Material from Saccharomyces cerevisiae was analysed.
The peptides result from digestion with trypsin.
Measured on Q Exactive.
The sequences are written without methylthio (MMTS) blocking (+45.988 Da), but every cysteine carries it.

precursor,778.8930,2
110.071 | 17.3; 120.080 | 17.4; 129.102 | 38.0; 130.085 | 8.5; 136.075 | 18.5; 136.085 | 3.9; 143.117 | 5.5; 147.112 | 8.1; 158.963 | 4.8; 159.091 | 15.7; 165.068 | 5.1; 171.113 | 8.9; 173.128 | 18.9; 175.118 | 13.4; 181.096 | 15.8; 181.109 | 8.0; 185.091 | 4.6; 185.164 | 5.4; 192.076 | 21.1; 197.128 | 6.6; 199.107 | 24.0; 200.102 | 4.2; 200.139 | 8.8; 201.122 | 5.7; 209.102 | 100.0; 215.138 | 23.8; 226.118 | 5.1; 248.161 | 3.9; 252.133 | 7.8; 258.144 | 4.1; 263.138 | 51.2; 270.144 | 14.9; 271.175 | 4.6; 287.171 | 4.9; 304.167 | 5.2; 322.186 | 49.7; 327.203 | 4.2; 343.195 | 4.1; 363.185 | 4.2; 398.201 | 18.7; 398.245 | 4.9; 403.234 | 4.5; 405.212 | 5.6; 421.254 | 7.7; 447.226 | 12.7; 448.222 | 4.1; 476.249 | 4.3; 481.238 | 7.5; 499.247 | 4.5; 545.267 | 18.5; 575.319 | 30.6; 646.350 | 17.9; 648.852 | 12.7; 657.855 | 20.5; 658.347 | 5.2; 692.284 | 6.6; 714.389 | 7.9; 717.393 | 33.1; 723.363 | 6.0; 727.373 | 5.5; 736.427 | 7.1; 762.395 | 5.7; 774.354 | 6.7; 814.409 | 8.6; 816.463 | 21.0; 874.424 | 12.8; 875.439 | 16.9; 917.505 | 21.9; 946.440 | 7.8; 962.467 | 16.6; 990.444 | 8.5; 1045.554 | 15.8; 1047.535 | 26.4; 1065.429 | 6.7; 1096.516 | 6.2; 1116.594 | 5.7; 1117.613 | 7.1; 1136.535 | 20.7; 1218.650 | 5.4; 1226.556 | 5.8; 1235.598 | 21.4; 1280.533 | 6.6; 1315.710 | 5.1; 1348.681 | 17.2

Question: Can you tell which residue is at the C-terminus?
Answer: Residue: lysine (K).

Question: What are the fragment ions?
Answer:
147.11: y1
363.19: y3
727.37: y6
1136.54: y9
1235.60: y10
1348.68: y11
209.10: b2
322.19: b3
421.25: b4
129.10: y1-H2O
130.09: y1-NH3
181.11: a2
110.07: imm H
120.08: imm F

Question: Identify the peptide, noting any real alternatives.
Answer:
1. AHLVFDFHQVTDK (high)

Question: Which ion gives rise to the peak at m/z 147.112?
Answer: m/z 147.112, ion y1, the last residue (K), charge 1+.